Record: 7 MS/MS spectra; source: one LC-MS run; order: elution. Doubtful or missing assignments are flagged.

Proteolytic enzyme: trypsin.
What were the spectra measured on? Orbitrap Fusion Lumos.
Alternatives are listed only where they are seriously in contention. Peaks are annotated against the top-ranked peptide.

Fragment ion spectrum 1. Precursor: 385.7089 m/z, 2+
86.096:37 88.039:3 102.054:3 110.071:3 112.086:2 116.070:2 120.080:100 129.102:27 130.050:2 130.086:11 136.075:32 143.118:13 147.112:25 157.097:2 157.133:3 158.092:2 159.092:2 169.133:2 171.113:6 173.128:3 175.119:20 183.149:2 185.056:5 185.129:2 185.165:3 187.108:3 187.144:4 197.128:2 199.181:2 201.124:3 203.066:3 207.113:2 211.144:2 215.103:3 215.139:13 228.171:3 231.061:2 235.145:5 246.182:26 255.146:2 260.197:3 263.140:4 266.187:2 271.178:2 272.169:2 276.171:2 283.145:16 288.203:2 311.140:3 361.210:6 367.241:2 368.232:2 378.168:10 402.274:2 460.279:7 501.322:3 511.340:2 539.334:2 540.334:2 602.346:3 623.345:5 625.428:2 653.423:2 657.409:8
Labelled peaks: none made
Peptide: no confident match
Precursor neutral mass: 769.403 Da

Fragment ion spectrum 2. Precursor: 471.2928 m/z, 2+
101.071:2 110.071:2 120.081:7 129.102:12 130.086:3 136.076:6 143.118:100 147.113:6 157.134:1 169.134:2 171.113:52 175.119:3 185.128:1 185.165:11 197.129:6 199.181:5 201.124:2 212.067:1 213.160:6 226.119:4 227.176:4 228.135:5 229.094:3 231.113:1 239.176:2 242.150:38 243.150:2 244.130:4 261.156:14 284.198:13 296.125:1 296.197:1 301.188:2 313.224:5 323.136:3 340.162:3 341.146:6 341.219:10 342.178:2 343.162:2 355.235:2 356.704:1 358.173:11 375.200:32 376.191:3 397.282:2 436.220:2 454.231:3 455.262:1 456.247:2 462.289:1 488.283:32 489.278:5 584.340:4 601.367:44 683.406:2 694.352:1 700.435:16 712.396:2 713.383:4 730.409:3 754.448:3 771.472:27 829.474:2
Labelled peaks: 147.113 y1 +K; 261.156 y2 +N; 375.200 y3 +N; 488.283 y4 +I; 601.367 y5 +I; 301.188 y5^2+; 700.435 y6 +V; 771.472 y7 +A; 171.113 b2 +GI; 242.150 b3 +A; 341.219 b4 +V; 129.102 y1-H2O; 130.086 y1-NH3; 244.130 y2-NH3; 358.173 y3-NH3; 584.340 y5-NH3; 683.406 y6-NH3; 754.448 y7-NH3; 143.118 a2; 313.224 a4; 462.289 prec-H2O^2+; 157.134 internal-IA-CO; 185.128 internal-IA; 185.165 internal-VI-CO; 199.181 internal-II-CO; 213.160 internal-VI; 227.176 internal-II; 228.135 internal-IN; 229.094 internal-NN; 284.198 internal-IAV; 342.178 internal-INN; 397.282 internal-IAVI; 455.262 internal-IINN
Peptide: GIAVIINNK, probability 0.98
Calculated mass: 940.5706 Da | Matched intensity: 84% | Bond coverage: 7 of 8 | Precursor neutral mass: 940.571 Da | Order taken from the database: G1-I2

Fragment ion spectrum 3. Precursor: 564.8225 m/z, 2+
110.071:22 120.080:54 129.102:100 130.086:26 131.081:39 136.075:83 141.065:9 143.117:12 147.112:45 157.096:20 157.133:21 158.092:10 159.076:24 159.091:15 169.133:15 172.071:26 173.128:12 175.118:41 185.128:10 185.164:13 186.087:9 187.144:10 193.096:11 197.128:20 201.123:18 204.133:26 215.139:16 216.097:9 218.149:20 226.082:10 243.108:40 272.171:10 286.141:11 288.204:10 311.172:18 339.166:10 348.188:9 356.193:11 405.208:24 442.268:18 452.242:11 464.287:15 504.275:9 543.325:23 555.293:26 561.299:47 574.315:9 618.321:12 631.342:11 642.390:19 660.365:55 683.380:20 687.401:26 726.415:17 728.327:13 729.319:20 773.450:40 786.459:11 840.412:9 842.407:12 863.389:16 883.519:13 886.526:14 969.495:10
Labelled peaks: 147.112 y1 +K; 204.133 y2 +G; 348.188 y4 +GS; 405.208 y5 +G; 504.275 y6 +V; 561.299 y7 +G; 660.365 y8 +V; 773.450 y9 +L; 886.526 y10 +L; 172.071 b2 +GN; 243.108 b3 +A; 356.193 b4 +L; 129.102 y1-H2O; 130.086 y1-NH3; 226.082 b3-NH3; 339.166 b4-NH3
Peptide: GNALLVGVGGSGK, probability 0.99
Calculated mass: 1127.6299 Da | Matched intensity: 36% | Bond coverage: 10 of 12 | Precursor neutral mass: 1127.630 Da | Order taken from the database: G1-N2, G10-S11

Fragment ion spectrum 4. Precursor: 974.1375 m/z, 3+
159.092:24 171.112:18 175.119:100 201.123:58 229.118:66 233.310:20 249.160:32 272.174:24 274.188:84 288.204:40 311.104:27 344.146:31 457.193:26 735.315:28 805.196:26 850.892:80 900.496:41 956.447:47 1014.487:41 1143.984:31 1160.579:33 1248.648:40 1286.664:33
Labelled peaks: none made
Peptide: none found
Precursor neutral mass: 2919.391 Da

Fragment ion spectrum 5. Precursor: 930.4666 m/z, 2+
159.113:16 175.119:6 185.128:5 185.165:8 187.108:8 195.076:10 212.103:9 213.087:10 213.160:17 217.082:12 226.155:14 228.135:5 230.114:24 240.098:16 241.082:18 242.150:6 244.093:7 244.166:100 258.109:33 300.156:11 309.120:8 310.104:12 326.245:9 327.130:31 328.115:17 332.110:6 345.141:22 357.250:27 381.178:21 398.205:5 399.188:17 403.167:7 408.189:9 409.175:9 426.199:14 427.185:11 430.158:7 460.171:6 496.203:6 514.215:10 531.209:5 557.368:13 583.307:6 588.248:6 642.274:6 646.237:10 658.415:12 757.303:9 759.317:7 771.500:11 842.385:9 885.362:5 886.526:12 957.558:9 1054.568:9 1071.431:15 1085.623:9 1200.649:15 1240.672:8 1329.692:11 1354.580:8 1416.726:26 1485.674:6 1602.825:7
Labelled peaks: none made
Peptide: not identified
Precursor neutral mass: 1858.919 Da

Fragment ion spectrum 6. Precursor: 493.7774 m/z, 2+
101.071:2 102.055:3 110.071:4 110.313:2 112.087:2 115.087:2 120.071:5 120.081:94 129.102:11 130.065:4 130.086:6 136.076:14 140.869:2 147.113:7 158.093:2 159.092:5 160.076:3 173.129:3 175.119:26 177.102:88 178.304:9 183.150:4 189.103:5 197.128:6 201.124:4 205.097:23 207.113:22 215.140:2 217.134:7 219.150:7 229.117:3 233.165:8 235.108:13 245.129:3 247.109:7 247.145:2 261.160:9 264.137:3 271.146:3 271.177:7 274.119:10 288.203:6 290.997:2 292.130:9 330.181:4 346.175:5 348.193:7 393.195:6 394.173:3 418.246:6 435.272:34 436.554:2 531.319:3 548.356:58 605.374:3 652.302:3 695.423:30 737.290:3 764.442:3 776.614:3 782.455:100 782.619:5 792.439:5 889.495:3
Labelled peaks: 175.119 y1 +R; 288.203 y2 +L; 435.272 y3 +F; 548.356 y4 +L; 695.423 y5 +F; 782.455 y6 +S; 205.097 b2 +GF; 292.130 b3 +S; 158.093 y1-NH3; 271.177 y2-NH3; 418.246 y3-NH3; 764.442 y6-H2O; 274.119 b3-H2O; 177.102 a2; 264.137 a3; 207.113 internal-FS-CO; 233.165 internal-FL-CO; 235.108 internal-FS; 261.160 internal-FL; 330.181 internal-SFL-H2O; 348.193 internal-SFL; 112.087 Imm-R-NH3; 120.081 Imm-F
Peptide: GFSFLFLR, probability 0.95
Calculated mass: 985.5385 Da | Matched intensity: 76% | Bond coverage: 6 of 7 | Precursor neutral mass: 985.540 Da | Order taken from the database: G1-F2

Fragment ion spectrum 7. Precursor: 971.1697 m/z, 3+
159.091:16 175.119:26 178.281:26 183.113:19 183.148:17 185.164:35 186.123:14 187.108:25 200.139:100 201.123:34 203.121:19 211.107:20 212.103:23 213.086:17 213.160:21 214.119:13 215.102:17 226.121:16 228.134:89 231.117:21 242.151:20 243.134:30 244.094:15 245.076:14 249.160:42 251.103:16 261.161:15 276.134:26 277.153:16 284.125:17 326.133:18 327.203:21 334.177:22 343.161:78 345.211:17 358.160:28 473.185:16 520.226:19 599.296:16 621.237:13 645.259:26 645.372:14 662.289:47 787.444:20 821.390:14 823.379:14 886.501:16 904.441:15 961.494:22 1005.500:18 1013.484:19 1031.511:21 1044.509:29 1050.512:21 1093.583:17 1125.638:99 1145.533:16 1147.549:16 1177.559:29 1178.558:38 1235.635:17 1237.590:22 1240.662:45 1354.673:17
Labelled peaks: none made
Peptide: unknown
Precursor neutral mass: 2910.487 Da